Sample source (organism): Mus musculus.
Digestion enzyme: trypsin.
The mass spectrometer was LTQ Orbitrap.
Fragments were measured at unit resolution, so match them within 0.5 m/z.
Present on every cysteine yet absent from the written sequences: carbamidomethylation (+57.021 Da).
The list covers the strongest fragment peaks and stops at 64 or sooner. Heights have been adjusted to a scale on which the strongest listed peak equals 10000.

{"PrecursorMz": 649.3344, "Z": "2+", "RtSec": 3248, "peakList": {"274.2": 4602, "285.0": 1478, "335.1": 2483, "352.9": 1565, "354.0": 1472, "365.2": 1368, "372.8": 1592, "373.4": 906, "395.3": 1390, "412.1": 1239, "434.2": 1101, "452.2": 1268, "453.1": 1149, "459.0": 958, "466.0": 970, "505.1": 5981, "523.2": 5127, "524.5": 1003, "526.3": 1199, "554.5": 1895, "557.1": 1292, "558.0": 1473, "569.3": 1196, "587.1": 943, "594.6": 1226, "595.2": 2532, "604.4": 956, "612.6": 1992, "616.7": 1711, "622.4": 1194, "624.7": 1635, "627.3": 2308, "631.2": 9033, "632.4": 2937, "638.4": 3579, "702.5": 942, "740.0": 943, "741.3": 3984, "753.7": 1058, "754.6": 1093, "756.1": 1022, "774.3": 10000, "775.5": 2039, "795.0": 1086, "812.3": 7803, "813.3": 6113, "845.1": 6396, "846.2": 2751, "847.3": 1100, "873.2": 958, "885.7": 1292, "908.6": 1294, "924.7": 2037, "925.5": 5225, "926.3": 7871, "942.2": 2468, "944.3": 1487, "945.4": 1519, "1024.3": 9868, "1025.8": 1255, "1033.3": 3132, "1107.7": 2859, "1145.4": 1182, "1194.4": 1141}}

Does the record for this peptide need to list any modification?
Yes, it carries a heavy SILAC label on K11.

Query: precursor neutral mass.
A neutral mass of 1296.654 Da follows from (m/z − 1.00728) × 2.

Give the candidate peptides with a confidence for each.
LCVIAECGELK(+6)
Chance of being right: 0.99

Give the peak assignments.
274.2: b2
373.4: b3
395.3: y3
434.2: y4-H2O
452.2: y4
557.1: b5
595.2: y5-NH3
741.3: y6
812.3: y7
925.5: y8
1024.3: y9
1145.4: b10